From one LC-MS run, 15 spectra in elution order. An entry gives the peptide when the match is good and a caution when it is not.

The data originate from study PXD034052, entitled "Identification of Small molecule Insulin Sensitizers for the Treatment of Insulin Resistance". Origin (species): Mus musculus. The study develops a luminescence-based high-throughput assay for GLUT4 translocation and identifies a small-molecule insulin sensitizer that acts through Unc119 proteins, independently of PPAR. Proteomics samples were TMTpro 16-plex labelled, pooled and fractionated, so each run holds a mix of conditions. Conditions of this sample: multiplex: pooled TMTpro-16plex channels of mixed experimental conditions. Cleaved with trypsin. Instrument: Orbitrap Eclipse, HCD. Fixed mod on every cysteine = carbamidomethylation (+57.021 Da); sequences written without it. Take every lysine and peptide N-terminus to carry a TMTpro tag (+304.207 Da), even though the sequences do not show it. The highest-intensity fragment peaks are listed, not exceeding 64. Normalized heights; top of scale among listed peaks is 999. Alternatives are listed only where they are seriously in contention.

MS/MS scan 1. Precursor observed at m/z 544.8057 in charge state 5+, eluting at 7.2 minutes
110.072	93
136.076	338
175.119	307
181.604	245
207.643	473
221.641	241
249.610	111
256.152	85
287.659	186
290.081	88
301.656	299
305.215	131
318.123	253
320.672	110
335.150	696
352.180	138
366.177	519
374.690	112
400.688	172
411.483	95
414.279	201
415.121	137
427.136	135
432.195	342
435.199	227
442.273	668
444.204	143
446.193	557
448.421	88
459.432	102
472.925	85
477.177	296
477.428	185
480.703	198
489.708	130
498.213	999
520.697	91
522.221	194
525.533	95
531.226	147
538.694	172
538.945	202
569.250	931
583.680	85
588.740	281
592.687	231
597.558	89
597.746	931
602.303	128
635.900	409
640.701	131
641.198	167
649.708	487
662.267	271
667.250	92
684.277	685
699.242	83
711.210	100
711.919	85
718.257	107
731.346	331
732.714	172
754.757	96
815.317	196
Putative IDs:
1. HCECSTDEVNSEDMDAYCR, carrying a calcium ion in place of two protons (+37.947 Da) at an undetermined site (good)
Fragment assignments: 110.072: H immonium | 136.076: Y immonium | 175.119: y1+ | 221.641: b1++ | 249.610: y3++ | 290.081: internal CE | 301.656: b2++ | 305.215: cleaved tag | 318.123: y2-NH3+ | 335.150: y2+ | 366.177: b3++ | 414.279: a1+ | 442.273: b1+ | 446.193: b4++ | 480.703: b5-H2O++ | 489.708: b5++ | 498.213: y3+ | 531.226: b6-H2O++ | 569.250: y4+ | 583.680: y9-H2O++ | 588.740: b7-H2O++ | 592.687: y9++ | 597.746: b7++ | 602.303: b2+ | 640.701: y10-H2O++ | 641.198: y10-NH3++ | 649.708: y10++ | 662.267: b8++ | 667.250: y5-NH3+ | 684.277: y5+ | 699.242: y11++ | 731.346: b3+ | 754.757: y12-H2O++ | 815.317: y6+

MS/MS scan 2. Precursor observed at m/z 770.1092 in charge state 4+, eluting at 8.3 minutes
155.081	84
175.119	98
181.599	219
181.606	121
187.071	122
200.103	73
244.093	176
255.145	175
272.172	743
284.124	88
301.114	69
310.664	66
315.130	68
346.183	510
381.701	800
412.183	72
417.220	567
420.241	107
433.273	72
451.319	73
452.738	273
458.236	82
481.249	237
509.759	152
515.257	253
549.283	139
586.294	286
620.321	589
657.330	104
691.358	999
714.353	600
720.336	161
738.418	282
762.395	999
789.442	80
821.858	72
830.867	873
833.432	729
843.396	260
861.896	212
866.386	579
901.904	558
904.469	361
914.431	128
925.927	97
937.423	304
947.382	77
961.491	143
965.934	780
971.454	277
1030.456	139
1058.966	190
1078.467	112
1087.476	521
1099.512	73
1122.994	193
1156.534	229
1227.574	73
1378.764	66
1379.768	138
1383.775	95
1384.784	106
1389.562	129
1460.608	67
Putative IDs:
1. DEAAAAAGGEGAAAPGEQAGGAGAEGAAGGEPR with a sodium ion in place of a proton (+21.982 Da) (unlocalised) (good)
Fragment assignments: 155.081: internal PG | 175.119: y1+ | 187.071: internal GE | 200.103: internal QA | 244.093: internal GGE | 255.145: y2-NH3+ | 272.172: y2+ | 284.124: internal GEP | 301.114: internal GGEG | 315.130: internal AGGE | 420.241: b1+ | 458.236: y4+ | 515.257: y5+ | 549.283: b2+ | 586.294: y6+ | 620.321: b3+ | 657.330: y7+ | 691.358: b4+ | 714.353: y8+ | 762.395: b5+ | 821.858: y19-H2O++ | 830.867: y19++ | 833.432: b6+ | 843.396: y9+ | 866.386: y20++ | 901.904: y21++ | 904.469: b7+ | 914.431: y10+ | 937.423: y22++ | 961.491: b8+ | 965.934: y23++ | 971.454: y11+ | 1030.456: y24++ | 1058.966: y25++ | 1078.467: y26-H2O++ | 1087.476: y26++ | 1099.512: y13+ | 1122.994: y27++ | 1156.534: y14+ | 1227.574: y15+

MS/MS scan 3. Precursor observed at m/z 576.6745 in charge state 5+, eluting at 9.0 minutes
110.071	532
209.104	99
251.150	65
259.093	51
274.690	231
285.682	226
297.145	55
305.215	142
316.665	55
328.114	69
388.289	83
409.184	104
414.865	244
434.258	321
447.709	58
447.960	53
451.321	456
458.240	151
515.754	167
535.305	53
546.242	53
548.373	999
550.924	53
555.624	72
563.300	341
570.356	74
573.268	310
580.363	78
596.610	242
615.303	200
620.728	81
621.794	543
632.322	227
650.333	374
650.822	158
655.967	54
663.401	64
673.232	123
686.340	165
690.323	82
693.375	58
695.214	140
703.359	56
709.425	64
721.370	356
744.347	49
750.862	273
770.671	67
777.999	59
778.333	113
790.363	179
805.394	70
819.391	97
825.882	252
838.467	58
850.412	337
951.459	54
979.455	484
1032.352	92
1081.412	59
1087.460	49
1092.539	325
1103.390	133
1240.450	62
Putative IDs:
1. EESAEELHAAEHPDDTEDPK with a sodium ion in place of a proton (+21.982 Da); the site is not settled (good)
Fragment assignments: 110.071: H immonium | 209.104: internal HA | 251.150: internal LH | 259.093: internal EE | 274.690: y2++ | 305.215: cleaved tag | 328.114: internal PDD | 409.184: internal HAAE | 434.258: b1+ | 451.321: y1+ | 458.240: y5++ | 515.754: y6++ | 535.305: a2+ | 548.373: y2+ | 550.924: y12+++ | 563.300: b2+ | 573.268: y7++ | 596.610: y13+++ | 615.303: b8++ | 621.794: y8++ | 632.322: b3-H2O+ | 650.333: b3+ | 650.822: b9++ | 663.401: y3+ | 686.340: b10++ | 690.323: y9++ | 693.375: a4+ | 695.214: internal PDDTE[+21.9819]D | 703.359: b4-H2O+ | 721.370: b4+ | 750.862: b11++ | 777.999: b18+++ | 778.333: b18+++ M+1 | 790.363: y11++ | 819.391: b12++ | 825.882: y12++ | 850.412: b5+ | 951.459: a6+ | 979.455: b6+ | 1092.539: b7+

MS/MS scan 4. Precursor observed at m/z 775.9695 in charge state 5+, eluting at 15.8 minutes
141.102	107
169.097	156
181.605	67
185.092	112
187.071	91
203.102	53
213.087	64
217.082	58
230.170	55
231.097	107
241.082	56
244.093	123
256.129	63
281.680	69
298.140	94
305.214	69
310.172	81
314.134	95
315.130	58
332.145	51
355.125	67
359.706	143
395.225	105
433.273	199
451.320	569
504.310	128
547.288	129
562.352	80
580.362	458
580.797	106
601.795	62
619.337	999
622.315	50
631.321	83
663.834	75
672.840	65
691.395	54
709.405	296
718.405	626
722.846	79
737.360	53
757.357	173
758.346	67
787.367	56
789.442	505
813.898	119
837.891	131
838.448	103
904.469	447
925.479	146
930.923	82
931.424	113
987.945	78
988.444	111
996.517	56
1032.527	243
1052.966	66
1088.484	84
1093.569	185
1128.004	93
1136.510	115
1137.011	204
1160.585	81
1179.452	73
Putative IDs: none found

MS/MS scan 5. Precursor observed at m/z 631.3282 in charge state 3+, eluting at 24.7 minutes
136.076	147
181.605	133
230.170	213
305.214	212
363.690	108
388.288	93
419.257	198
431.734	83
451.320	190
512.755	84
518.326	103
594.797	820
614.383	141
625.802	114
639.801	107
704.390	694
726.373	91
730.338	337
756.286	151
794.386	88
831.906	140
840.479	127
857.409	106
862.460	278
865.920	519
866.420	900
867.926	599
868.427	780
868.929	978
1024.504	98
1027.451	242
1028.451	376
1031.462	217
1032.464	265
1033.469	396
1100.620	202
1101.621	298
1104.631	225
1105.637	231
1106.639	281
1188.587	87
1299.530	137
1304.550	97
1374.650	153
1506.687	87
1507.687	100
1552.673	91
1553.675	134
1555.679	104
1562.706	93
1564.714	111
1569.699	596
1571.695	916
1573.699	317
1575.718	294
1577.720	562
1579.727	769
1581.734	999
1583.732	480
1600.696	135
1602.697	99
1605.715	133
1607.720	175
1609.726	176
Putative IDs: no reliable match

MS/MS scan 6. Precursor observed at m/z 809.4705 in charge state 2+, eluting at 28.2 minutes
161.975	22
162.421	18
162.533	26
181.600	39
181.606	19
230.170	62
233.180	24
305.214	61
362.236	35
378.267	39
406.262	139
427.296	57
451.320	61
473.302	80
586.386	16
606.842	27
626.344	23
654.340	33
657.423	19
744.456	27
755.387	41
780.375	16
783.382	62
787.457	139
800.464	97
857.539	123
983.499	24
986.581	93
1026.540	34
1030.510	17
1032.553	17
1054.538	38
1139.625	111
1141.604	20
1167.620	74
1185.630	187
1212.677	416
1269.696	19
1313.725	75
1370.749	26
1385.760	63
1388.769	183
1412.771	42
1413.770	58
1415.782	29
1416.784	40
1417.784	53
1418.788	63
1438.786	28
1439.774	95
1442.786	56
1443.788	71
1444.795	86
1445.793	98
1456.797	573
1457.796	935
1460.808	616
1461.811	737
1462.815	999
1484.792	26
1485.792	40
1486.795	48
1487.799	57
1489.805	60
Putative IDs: no reliable match

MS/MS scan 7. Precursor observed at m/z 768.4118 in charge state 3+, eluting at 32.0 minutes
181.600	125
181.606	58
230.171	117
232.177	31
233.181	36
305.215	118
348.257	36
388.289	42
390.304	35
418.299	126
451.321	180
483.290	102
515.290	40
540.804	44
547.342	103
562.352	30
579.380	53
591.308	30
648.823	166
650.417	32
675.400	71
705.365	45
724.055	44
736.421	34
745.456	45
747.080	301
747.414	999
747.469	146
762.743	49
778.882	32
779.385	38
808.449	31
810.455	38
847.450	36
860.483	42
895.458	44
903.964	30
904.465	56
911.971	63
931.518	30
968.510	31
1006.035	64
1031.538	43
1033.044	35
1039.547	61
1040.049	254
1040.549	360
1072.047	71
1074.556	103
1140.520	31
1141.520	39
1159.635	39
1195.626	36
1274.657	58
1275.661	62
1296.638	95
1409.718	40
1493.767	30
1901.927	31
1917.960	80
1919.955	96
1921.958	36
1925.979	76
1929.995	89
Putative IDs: no reliable match

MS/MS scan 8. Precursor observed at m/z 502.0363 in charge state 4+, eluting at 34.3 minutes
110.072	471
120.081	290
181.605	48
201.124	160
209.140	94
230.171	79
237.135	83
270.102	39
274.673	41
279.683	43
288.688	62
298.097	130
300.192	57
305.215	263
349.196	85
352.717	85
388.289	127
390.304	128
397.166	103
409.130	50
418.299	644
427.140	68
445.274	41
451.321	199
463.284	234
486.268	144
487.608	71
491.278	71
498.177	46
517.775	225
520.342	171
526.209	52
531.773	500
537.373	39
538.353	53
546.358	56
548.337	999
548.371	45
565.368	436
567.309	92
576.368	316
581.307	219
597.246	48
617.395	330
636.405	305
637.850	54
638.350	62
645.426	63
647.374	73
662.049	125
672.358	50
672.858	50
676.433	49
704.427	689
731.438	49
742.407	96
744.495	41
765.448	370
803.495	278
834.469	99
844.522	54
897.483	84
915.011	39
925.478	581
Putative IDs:
1. LFAECHVINPS[-18.0106]K (good)
Backbone bonds with an ion: 11 of 11
Fragment assignments: 110.072: H immonium | 120.081: F immonium | 209.140: internal HV-CO | 237.135: internal HV | 270.102: internal CH-CO | 298.097: internal CH | 300.192: y3-H2O++ | 305.215: cleaved tag | 390.304: a1+ | 397.166: internal CHV | 409.130: internal ECH-H2O | 418.299: b1+ | 427.140: internal ECH | 451.321: y1+ | 498.177: internal AECH | 520.342: y2+ | 526.209: internal ECHV | 531.773: b6++ | 537.373: a2+ | 565.368: b2+ | 581.307: b7++ | 617.395: y3+ | 636.405: b3+ | 637.850: b8++ | 638.350: b8++ M+1 | 731.438: y4+ | 765.448: b4+ | 844.522: y5+ | 897.483: a5+ | 925.478: b5+

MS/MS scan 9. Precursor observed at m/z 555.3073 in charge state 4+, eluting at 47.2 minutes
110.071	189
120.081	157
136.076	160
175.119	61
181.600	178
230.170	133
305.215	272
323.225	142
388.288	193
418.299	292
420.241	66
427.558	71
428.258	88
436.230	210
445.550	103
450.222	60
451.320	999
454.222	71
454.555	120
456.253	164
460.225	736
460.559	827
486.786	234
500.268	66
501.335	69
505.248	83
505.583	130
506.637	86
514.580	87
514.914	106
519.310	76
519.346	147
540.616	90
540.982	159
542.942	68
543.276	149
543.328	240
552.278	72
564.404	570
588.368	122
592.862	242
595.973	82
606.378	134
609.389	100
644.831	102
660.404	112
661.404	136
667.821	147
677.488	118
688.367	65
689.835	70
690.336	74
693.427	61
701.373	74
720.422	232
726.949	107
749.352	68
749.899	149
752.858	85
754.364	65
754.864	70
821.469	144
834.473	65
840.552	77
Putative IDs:
1. LTSNPLASHDYILK with a calcium ion in place of two protons (+37.947 Da) (unlocalised) (good)
Fragment assignments: 110.071: H immonium | 136.076: Y immonium | 305.215: cleaved tag | 418.299: b1+ | 451.320: y1+ | 500.268: y10+++ | 501.335: b2-H2O+ | 519.346: b2+ | 564.404: y2+ | 588.368: b3-H2O+ | 606.378: b3+ | 644.831: y8++ | 677.488: y3+ | 689.835: b10++ | 690.336: b10++ M+1 | 701.373: y9++ | 720.422: b4+ | 749.899: y10++ | 840.552: y4+

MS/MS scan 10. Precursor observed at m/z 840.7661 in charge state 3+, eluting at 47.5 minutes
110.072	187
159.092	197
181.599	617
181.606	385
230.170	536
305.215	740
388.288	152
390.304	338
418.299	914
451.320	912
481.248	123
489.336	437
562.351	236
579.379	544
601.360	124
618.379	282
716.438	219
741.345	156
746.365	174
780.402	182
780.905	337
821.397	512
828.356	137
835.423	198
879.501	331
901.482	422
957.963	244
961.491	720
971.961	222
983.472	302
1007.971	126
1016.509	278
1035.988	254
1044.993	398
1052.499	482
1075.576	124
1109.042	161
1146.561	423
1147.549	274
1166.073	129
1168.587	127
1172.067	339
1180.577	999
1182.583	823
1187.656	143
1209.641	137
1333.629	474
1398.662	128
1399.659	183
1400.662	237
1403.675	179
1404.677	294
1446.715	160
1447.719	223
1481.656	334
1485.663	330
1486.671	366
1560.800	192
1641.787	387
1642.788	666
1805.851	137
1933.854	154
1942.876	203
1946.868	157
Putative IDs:
1. IAENNDLLWMDYHQK with a sodium ion in place of a proton (+21.982 Da) (unlocalised) (good)
Fragment assignments: 110.072: H immonium | 159.092: W immonium | 305.215: cleaved tag | 390.304: a1+ | 418.299: b1+ | 451.320: y1+ | 489.336: b2+ | 562.351: y2-NH3+ | 579.379: y2+ | 618.379: b3+ | 716.438: y3+ | 780.402: y9++ | 780.905: y9++ M+1 | 879.501: y4+ | 961.491: b6+ | 1007.971: y13-NH3++ | 1016.509: y5+ | 1147.549: y6+ | 1187.656: b8+ | 1333.629: y7+ | 1446.715: y8+ | 1447.719: y8+ M+1 | 1641.787: b11+ | 1642.788: b11+ M+1

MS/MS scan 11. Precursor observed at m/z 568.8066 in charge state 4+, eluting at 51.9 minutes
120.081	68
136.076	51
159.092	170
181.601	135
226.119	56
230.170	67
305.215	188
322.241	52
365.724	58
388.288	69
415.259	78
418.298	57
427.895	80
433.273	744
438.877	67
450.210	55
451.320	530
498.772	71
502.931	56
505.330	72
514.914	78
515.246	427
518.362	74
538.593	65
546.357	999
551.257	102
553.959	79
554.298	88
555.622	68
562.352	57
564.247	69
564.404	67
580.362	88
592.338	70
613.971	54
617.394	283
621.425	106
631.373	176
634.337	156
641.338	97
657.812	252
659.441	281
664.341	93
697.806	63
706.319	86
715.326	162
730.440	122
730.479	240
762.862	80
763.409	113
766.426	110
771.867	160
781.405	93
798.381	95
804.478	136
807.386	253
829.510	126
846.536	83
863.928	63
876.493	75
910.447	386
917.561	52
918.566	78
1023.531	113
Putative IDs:
1. QLLALDAVDPQGEEK with a calcium ion in place of two protons (+37.947 Da); the site is not settled (good)
Fragment assignments: 226.119: internal PQ | 305.215: cleaved tag | 433.273: b1+ | 451.320: y1+ | 518.362: a2+ | 546.357: b2+ | 562.352: y2-H2O+ | 564.247: y7-NH3++ | 580.362: y2+ | 657.812: y9++ | 659.441: b3+ | 706.319: y10-H2O++ | 715.326: y10++ | 730.479: b4+ | 762.862: y11-H2O++ | 766.426: y4+ | 771.867: y11++ | 798.381: y12-H2O++ | 807.386: y12++ | 863.928: y13++

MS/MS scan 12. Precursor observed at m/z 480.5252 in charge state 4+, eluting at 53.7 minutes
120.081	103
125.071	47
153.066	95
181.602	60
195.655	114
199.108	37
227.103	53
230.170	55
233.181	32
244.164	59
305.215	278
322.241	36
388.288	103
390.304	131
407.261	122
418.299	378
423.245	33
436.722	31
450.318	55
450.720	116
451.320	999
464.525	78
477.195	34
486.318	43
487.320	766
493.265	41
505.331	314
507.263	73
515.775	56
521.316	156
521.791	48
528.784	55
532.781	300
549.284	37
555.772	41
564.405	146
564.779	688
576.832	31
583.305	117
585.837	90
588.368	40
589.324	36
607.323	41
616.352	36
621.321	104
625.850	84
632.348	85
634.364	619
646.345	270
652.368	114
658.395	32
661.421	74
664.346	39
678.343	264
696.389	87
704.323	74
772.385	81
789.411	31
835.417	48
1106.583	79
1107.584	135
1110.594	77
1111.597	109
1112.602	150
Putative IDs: none found

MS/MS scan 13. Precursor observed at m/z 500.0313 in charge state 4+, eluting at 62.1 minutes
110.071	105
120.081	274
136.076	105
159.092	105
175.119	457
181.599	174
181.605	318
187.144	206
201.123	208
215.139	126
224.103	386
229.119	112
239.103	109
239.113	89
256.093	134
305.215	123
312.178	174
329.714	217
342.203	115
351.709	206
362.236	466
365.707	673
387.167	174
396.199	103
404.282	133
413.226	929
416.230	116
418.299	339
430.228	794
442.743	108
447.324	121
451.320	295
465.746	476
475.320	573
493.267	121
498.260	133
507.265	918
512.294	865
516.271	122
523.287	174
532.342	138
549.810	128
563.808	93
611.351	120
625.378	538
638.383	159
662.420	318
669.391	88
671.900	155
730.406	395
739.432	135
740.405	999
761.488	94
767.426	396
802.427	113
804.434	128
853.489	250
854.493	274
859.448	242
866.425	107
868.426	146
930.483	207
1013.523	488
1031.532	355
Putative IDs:
1. GIGT[-18.0106]DEATIIDIVTHR (tentative)
2. GIGTD[-18.0106]EATIIDIVTHR (speculative)
Fragment assignments (top candidate): 110.071: H immonium | 175.119: y1+ | 187.144: internal TI-CO | 201.123: internal VT | 215.139: internal TI | 229.119: internal ID | 239.113: internal TH | 256.093: internal GT[-18.0106]D | 305.215: cleaved tag | 312.178: y2+ | 342.203: internal IID | 362.236: b1+ | 396.199: y3-NH3+ | 413.226: y3+ | 447.324: a2+ | 475.320: b2+ | 512.294: y4+ | 532.342: b3+ | 625.378: y5+ | 730.406: b5+ | 740.405: y6+ | 853.489: y7+ | 854.493: y7+ M+1 | 859.448: b6+ | 930.483: b7+ | 1013.523: b8-H2O+ | 1031.532: b8+

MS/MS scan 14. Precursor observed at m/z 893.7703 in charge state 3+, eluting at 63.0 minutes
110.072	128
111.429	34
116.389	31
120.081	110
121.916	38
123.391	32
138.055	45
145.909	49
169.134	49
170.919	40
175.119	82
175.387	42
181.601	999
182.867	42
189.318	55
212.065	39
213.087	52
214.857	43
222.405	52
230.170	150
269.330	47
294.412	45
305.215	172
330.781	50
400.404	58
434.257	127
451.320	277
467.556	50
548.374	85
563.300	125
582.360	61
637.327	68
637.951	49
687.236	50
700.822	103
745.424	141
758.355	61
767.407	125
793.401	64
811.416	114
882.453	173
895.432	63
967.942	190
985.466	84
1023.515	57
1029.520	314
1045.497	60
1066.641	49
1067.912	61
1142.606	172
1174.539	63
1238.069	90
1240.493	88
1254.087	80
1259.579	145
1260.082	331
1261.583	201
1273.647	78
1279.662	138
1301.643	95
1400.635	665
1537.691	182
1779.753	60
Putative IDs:
1. EEFTAFLHPEEYDYMK with a sodium ion in place of a proton (+21.982 Da) (unlocalised) (good)
Fragment assignments: 110.072: H immonium | 120.081: F immonium | 305.215: cleaved tag | 434.257: b1+ | 451.320: y1+ | 563.300: b2+ | 582.360: y2+ | 700.822: y8++ | 745.424: y3+ | 793.401: b4-H2O+ | 811.416: b4+ | 882.453: b5+ | 967.942: b13++ | 985.466: y13++ | 1029.520: b6+ | 1045.497: y5+ | 1142.606: b7+ | 1174.539: y6+ | 1279.662: b8+ | 1400.635: y8+ | 1537.691: y9+

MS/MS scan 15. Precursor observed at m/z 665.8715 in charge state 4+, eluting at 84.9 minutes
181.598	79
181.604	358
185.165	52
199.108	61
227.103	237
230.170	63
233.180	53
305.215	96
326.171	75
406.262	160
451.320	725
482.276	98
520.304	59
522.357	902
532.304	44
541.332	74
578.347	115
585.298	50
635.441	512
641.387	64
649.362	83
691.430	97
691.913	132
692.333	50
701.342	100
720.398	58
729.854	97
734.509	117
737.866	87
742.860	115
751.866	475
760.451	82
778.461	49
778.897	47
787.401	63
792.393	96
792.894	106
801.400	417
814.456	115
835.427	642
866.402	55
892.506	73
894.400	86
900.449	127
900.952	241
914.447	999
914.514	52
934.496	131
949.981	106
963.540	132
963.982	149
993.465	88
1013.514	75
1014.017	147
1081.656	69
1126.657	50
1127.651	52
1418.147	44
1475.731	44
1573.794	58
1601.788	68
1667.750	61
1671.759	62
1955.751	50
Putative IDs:
1. TWGADVVNMTTVPEVVLAK plus a sodium ion in place of a proton (+21.982 Da), site not determined (good)
Fragment assignments: 305.215: cleaved tag | 406.262: b1+ | 451.320: y1+ | 522.357: y2+ | 541.332: y7++ | 635.441: y3+ | 641.387: y9++ | 649.362: b3+ | 691.913: y10++ | 720.398: b4+ | 734.509: y4+ | 814.456: y12++ | 835.427: b5+ | 934.496: b6+ | 1081.656: y7+